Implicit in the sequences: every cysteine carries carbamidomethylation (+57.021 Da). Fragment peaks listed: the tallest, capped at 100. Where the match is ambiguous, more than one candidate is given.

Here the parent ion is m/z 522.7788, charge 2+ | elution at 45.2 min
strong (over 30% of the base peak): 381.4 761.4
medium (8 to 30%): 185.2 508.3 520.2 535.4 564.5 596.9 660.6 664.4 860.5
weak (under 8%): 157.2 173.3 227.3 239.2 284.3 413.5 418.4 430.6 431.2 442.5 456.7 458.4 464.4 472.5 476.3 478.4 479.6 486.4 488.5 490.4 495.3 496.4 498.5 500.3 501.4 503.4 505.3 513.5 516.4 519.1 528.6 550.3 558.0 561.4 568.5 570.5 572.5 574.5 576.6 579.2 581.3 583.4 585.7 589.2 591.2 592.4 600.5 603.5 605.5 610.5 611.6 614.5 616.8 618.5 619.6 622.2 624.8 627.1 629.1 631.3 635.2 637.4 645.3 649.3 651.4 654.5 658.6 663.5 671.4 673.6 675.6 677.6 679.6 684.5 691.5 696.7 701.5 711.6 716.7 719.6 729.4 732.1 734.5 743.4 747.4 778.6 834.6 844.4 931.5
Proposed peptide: LAVPEAAMSR 99%
Theoretical neutral mass: 1043.5434 Da; Precursor mass error: -0.3 ppm; Bonds covered: 5 of 9; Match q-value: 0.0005; Protein match: Alpha-2-macroglobulin-like (LOC110091340, A0ABM5FGL5); Position in protein: 714-723; Taxon: Pogona vitticeps; Measured neutral mass: 1043.543 Da
Fragment matches: 185.2 is b2, 284.3 is b3, 381.4 is y7²⁺ or b4, 464.4 is y4, 535.4 is y5, 581.3 is b6, 664.4 is y6, 743.4 is y7-H2O, 761.4 is y7, 860.5 is y8

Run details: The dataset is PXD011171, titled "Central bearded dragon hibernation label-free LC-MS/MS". The sample is from Pogona vitticeps. The enzyme used for digestion was trypsin. Spectrometer: Orbitrap Fusion Lumos. Low-resolution MS/MS; allow 0.5 m/z on fragment masses.